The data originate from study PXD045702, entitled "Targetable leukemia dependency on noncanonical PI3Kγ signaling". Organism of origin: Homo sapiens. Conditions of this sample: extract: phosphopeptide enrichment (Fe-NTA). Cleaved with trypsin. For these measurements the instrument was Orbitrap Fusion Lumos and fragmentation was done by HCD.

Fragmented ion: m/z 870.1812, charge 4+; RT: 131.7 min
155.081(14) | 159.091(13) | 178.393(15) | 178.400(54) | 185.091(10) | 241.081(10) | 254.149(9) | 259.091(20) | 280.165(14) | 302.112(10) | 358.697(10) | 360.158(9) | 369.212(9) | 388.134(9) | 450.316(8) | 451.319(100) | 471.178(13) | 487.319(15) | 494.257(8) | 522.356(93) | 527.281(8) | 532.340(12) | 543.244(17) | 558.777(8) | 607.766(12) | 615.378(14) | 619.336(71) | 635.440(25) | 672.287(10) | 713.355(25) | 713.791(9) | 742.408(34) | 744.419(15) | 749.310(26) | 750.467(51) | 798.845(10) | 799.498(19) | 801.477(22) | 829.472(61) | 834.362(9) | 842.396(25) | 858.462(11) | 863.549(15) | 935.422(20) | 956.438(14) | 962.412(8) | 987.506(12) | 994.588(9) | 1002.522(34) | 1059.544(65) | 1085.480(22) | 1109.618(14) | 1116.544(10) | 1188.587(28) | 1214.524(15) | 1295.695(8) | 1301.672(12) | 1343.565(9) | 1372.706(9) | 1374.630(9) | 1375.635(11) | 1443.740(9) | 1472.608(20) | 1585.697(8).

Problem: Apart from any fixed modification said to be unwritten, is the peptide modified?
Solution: Yes, the peptide has a TMTpro tag on the N-terminus, phosphorylation on S1 and a TMTpro tag on K24.

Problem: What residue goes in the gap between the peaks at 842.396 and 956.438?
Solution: A residue mass of 114.043, that of asparagine (N), matches the observed gap of 114.042.

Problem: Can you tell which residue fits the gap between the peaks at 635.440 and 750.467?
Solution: Observed 115.027, residue mass 115.027, matched to aspartate (D).

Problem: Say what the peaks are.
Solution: 451.319 = y1+ +K(+304.21), 522.356 = y2+ +A, 635.440 = y3+ +L, 750.467 = y4+ +D, 863.549 = y5+ +L, 994.588 = y6+ +M, 1109.618 = y7+ +D, 1295.695 = y8+ +W, 713.355 = b3+ +(+304.21)-S(+79.97)LQ, 842.396 = b4+ +E, 956.438 = b5+ +N, 1085.480 = b6+ +E, 1214.524 = b7+ +E, 1343.565 = b8+ +E, 1472.608 = b9+ +E, 1585.697 = b10+ +I, 487.319 = b2-H3PO4+, 615.378 = b3-H3PO4+, 744.419 = b4-H3PO4+, 858.462 = b5-H3PO4+, 987.506 = b6-H3PO4+, 1116.544 = b7-H3PO4+, 1374.630 = b9-H3PO4+, 241.081 = int(EE-H2O), 259.091 = int(EE), 302.112 = int(WD), 360.158 = int(DML), 388.134 = int(EEE), 159.091 = imm(W), 1375.635 = b9-H3PO4+ 13C

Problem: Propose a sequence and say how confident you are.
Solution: (+304.21)-S(+79.97)LQENEEEEIGNLELAWDMLDLAK(+304.21) - 99%

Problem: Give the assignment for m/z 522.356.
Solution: The m/z 522.356 peak is y2+, meaning the last 2 residues (AK), charge 1+.

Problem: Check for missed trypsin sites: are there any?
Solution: The peptide contains none.